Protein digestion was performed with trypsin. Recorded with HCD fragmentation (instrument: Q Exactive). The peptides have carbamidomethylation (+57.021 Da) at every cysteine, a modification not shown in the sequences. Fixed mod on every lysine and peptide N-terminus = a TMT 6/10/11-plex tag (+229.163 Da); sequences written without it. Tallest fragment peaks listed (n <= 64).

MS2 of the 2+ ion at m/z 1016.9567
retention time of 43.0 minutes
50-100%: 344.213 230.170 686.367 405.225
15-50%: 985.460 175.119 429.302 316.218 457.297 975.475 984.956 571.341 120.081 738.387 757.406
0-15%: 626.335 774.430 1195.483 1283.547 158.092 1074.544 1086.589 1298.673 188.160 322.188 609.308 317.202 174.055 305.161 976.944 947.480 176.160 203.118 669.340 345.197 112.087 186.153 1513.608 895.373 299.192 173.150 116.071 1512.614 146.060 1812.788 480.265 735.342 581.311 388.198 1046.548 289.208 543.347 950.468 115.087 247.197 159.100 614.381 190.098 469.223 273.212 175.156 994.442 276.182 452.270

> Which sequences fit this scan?
1. NINDAW[Dioxidation]VCTNDM[Oxidation]FR: very likely

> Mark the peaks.
112.09 = Imm-R-NH3; 120.08 = Imm-F; 158.09 = y1-NH3+; 175.12 = y1+; 230.17 = whole tag; 305.16 = y2-NH3+; 316.22 = a1+; 322.19 = y2+; 344.21 = b1+; 405.23 = y3-CH4SO+; 429.30 = a2+; 457.30 = b2+; 469.22 = y3+; 543.35 = a3+; 571.34 = b3+; 669.34 = b4-NH3+; 686.37 = b4+; 735.34 = y6-CH4SO+; 757.41 = b5+; 895.37 = y7-CH4SO+; 947.48 = a6+; 975.48 = b6+; 984.96 = prec-CH4SO++; 985.46 = prec-CH4SO++ isotope; 994.44 = y8-CH4SO+; 1046.55 = a7+; 1074.54 = b7+; 1283.55 = y10-CH4SO+; 1512.61 = y12-CH4SO+; 1513.61 = y12-CH4SO+ isotope

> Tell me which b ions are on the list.
b1, b2, b3, b4, b5, b6 and b7.

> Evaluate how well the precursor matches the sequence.
The computed m/z is 1016.9564; the error is therefore +0.3 ppm.